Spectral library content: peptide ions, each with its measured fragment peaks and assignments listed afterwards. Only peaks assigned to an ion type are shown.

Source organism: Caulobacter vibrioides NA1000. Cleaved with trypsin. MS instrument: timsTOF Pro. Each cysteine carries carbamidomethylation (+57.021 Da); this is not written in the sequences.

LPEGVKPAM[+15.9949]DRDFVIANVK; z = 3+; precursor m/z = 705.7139
284.125 2 int(PEG)
322.176 2 b3-18
340.185 1 b3
360.226 2 y3
383.193 5 int(PEGV)
397.205 2 b4
431.262 1 y4
468.278 2 a5
496.272 3 b5
531.311 1 y9^2+
810.429 1 y14^2+
810.928 2 y14^2+ isotope
879.467 1 y16-18^2+
1491.765 7 y13
1571.797 3 b14
1620.870 3 b15-64
1711.943 2 y16-64
1718.935 1 y15
1755.887 4 b16
1775.946 5 y16
1869.952 7 b17
1904.987 9 y17
1905.022 2 b18-64
2002.047 38 y18
2115.129 100 precursor
Estimated confidence: high, 99%

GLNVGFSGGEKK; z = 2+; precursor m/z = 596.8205
285.160 8 b3
386.238 4 y3-18
404.254 7 y3
405.211 4 y8^2+
424.220 3 b5-17
441.247 3 b5
503.257 7 y10-17^2+
511.767 3 y10^2+
518.299 11 y5
570.294 4 b6-18
587.314 7 y6-18
605.325 24 y6
752.402 13 y7
791.401 10 y8-18
809.414 100 y8
908.484 17 y9
1022.534 27 y10
1192.630 25 precursor
Estimated confidence: high, 99%

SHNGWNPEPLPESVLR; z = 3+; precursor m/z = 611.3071
199.109 2 int(PE-28)
227.102 8 int(PE)
340.127 4 b6-17^2+
348.649 4 b6^2+
396.161 7 b4
474.302 8 y4
510.224 4 b9^2+
554.247 8 a5
582.239 15 b5
603.347 8 y5
668.291 4 a6
679.263 13 b6-17
696.284 82 b6
700.399 100 y6
776.306 4 b7-17
793.334 10 b7
813.482 6 y7
905.354 7 b8-17
910.537 12 y8
922.375 26 b8
1132.518 3 b10
Estimated confidence: high, 99%

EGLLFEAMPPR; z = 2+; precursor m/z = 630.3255
272.170 12 y2
277.119 9 int(FE)
300.155 29 b3
369.228 29 y3
424.214 19 y7^2+
461.242 7 int(LFEA)
479.197 6 int(FEAM)
500.266 38 y4
560.309 8 b5
571.305 100 y5
671.334 9 b6-18
700.347 93 y6
742.372 8 b7-18
847.417 71 y7
960.509 12 y8
Estimated confidence: high, 99%

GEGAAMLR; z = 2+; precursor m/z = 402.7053
244.096 4 b3
271.175 3 y2-17
288.205 8 y2
331.142 4 int(GAAM)
419.240 20 y3
473.257 3 y4-17
490.281 34 y4
561.318 4 y5
601.318 7 y6-17
618.339 100 y6
Estimated confidence: high, 99%